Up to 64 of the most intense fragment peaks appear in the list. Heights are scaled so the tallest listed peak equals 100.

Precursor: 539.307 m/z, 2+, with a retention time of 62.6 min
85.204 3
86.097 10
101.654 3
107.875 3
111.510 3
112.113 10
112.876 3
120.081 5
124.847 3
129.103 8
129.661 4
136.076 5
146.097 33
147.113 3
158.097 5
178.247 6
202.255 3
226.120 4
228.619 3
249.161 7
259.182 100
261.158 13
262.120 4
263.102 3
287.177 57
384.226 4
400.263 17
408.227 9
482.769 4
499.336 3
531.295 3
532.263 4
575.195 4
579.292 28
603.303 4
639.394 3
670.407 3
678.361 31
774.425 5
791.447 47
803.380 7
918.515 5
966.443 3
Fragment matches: 147.113 = y1 +K | 261.158 = y2 +N | 408.227 = y3 +F | 579.292 = y5 +GN | 678.361 = y6 +V | 791.447 = y7 +L | 287.177 = b2 +(+26)-LF | 400.263 = b3 +L | 499.336 = b4 +V | 129.103 = y1-H2O | 774.425 = y7-NH3 | 112.113 = a1 | 259.182 = a2 | 262.120 = internal NF | 384.226 = internal LVGN | 86.097 = L/I immonium | 120.081 = F immonium
Putative IDs: {"(+26)-LFLVGNFNK": "leaning, 65%"}
Observed mass: 1076.599 Da

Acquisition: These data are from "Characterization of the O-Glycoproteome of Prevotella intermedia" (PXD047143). The biological material was derived from Prevotella intermedia ATCC 25611 = DSM 20706. The proteins had been digested by trypsin. The spectra were recorded on Orbitrap Fusion Lumos.